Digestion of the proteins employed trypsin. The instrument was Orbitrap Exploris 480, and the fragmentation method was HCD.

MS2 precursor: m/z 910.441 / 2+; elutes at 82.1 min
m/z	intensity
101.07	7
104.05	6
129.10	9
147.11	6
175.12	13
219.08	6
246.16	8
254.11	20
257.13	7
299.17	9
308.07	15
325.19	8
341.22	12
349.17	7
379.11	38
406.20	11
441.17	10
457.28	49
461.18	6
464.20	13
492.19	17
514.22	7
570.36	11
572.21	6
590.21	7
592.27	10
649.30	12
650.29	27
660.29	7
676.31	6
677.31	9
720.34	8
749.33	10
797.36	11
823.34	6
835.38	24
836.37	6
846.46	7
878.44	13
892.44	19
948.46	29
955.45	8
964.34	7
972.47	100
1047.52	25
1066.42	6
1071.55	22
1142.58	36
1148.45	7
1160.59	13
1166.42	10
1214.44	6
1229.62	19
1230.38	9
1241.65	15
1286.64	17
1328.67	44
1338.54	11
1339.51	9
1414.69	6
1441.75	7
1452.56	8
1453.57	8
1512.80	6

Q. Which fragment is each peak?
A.
175.12,y1
972.47,y9
1071.55,y10
1142.58,y11
1241.65,y12
1328.67,y13
1441.75,y14
1512.80,y15
308.07,b2
379.11,b3
492.19,b4
749.33,b7
955.45,y9-NH3
660.29,b6-H2O
464.20,a4
878.44,precursor-CH4SO(2+)
104.05,imm(M)

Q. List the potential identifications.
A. C(+57.02)M(+15.99)AISVAVPVGEETANR (prob. 99%)

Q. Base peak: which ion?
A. The ion at m/z 972.47 is y9, corresponding to the last 9 residues (PVGEETANR), charge 1+.